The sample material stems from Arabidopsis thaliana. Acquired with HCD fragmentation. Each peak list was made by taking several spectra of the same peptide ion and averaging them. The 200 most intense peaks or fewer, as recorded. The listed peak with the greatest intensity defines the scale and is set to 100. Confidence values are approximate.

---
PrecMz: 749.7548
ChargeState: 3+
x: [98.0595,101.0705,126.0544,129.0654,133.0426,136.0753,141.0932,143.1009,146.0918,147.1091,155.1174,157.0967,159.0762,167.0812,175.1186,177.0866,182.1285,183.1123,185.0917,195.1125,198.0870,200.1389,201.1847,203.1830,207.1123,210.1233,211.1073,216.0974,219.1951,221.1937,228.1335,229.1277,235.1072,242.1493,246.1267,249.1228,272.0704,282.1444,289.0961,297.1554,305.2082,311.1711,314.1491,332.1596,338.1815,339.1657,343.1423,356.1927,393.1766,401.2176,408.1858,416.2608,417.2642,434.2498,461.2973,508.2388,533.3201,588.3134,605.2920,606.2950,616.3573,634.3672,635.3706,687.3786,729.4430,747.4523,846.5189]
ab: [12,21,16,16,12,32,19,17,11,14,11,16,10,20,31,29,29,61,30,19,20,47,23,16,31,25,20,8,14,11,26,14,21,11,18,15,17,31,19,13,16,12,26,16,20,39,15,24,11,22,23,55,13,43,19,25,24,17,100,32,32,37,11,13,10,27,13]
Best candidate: [iTRAQ8plex]-EVTIVNTGTVLQ[Deamidated]VGDGIAR - 0.50; [iTRAQ8plex]-EVTIVN[Deamidated]TGTVLQVGDGIAR - 0.45
The peaks do not settle the modification site.
From protein: ATP synthase subunit alpha, chloroplastic (atpA, P56757)
Location: 23-41
Species: Arabidopsis thaliana
Identified fragments for the first candidate:
416.2608,y(4)
434.2498,b(1)
634.3672,b(3)
616.3573,b(3)-H2O
175.1186,y(1)
747.4523,b(4)
533.3201,b(2)
588.3134,y(6)
305.2082,whole tag
229.1277,y(2)-NH3
687.3786,y(7)
846.5189,b(5)
417.2642,y(4) 13C
242.1493,internal-GIA
635.3706,b(3) 13C
729.4430,b(4)-H2O